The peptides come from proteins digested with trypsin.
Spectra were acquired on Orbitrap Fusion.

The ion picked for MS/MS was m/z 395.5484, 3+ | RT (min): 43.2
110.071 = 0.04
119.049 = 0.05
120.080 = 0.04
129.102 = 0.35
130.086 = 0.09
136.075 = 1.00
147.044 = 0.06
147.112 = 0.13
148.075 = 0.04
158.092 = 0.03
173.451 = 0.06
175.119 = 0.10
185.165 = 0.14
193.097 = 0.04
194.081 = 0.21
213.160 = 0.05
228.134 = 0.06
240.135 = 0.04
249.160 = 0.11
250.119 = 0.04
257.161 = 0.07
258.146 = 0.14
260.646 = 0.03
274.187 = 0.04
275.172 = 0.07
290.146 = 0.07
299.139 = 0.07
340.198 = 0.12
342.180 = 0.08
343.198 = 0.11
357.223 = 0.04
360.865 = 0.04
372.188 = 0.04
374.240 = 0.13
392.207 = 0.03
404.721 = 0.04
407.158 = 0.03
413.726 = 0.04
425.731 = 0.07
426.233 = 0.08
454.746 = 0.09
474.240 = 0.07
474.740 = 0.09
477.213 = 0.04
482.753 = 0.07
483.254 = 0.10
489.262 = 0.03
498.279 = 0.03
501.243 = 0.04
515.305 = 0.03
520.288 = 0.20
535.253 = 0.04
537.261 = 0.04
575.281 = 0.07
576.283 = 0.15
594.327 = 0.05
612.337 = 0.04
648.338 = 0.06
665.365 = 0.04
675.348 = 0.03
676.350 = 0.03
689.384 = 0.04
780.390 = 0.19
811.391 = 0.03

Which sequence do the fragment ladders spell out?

Converting the precursor at m/z 395.5484 (3+) to neutral mass gives 1183.623 Da.

y ions, from the C-terminus, starting at water plus a proton (19.018):
y1 147.112: +128.094 = K
y2 275.172: +128.060 = Q
y3 374.240: +99.068 = V
y5 594.327: +220.087 = a gap, perhaps G + Y
y6 665.365: +71.038 = A
y7 780.390: +115.025 = D
Last y ion to whole peptide (MH+): 404.24 = an open gap

Stepping through the b ions from the N-terminus, beginning from a proton (1.007):
b(n) 648.338: +647.331 = an open gap
b(n) 811.391: +163.053 = Y
Step from the last b ion to MH+ less water: 355.23 = an open gap

b 648.338 plus y 594.327 differs from the neutral mass plus two protons by 57.03 = G

These singly charged ions give only part of the sequence: (404.24 Da)DAGYVQK.

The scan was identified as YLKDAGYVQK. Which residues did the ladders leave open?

- YLK: calculated 404.242, observed 404.24
The peptide's calculated mass is 1183.624 Da.

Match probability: 99%
Ion assignments: 147.112 y1 +K, 275.172 y2 +Q, 374.240 y3 +V, 594.327 y5 +GY, 665.365 y6 +A, 780.390 y7 +D, 454.746 y8++ +K, 260.646 b4++, 648.338 b6 +AG, 811.391 b7 +Y, 129.102 y1-H2O, 130.086 y1-NH3, 257.161 y2-H2O, 258.146 y2-NH3, 249.160 a2, 372.188 int KDAG, 407.158 int DAGY, 136.075 Imm-Y